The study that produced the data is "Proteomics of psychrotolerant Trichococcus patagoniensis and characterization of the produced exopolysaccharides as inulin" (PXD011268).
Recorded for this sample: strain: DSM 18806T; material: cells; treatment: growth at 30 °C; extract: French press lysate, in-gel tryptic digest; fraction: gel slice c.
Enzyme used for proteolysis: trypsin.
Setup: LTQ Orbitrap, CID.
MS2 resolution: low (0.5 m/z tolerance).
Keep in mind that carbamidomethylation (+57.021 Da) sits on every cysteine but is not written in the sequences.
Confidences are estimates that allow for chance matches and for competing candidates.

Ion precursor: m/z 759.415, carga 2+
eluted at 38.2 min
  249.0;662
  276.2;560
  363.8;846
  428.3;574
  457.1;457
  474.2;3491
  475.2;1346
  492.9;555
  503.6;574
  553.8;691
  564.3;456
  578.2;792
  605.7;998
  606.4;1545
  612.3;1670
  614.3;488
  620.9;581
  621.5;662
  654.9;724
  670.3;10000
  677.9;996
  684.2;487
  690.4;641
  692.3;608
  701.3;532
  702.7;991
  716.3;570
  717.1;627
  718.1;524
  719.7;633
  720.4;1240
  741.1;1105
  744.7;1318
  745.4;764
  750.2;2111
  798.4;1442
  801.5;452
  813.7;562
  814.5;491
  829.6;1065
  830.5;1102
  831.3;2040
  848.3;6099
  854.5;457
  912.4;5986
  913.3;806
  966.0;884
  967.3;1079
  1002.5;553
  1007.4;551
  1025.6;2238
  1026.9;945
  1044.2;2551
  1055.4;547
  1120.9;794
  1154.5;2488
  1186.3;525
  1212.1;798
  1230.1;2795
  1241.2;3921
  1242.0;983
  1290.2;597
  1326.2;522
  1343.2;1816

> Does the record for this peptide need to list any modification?
No, none.

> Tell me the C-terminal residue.
R, that is, arginine.

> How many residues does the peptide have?
It has 12 residues.

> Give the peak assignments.
474.2,y3 +WIR
670.3,y5 +PV
798.4,y6 +Q
912.4,y7 +N
1025.6,y8 +I
1154.5,y9 +E
1241.2,y10 +S
677.9,y11 2+ +L
363.8,b3 +YLS
606.4,b5 +EI
720.4,b6 +N
848.3,b7 +Q
1044.2,b9 +PV
1007.4,y8-H2O
612.3,y10-H2O 2+
830.5,b7-H2O
831.3,b7-NH3
249.0,a2
578.2,a5
692.3,a6
750.2,precursor-H2O 2+
913.3,y7 isotope

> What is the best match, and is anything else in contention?
YLSEINQPVWIR
Reliability: confident
Runners-up: none

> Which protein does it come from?
Pyruvate formate-lyase-activating enzyme (C8U37_10828, A0A2T5IKW2), residues 161 to 172.

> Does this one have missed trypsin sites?
Missed sites: 0.